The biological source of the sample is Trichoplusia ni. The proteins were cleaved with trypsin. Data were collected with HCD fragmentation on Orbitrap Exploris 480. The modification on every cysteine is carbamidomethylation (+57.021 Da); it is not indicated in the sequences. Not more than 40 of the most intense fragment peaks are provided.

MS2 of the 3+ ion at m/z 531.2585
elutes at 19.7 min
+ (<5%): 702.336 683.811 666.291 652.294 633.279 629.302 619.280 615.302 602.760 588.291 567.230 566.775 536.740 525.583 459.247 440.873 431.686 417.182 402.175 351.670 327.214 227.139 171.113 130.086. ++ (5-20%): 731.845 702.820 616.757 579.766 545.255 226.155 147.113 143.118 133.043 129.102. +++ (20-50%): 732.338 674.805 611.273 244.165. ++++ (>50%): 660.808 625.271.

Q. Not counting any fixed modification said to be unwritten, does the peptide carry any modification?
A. None to report.

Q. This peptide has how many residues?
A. A total of 13 residues.

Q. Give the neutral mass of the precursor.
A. 1590.754 Da, from (m/z − 1.00728) × 3.

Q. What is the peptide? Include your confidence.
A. AVRCTNCARCVPK, 99%

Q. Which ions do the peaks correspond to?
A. 147.113 y1 | 244.165 y2 | 633.279 y10^2+ | 171.113 b2 | 327.214 b3 | 588.291 b5 | 702.336 b6 | 351.670 b6^2+ | 431.686 b7^2+ | 545.255 b9^2+ | 625.271 b10^2+ | 674.805 b11^2+ | 129.102 y1-18 | 130.086 y1-17 | 226.155 y2-18 | 227.139 y2-17 | 702.820 y11-17^2+ | 536.740 b9-17^2+ | 616.757 b10-17^2+ | 666.291 b11-17^2+ | 143.118 a2 | 525.583 p-17^3+ | 133.043 Imm-C(cam)

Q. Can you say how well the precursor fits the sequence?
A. Using the theoretical m/z of 531.2587, one obtains an error of -0.3 ppm.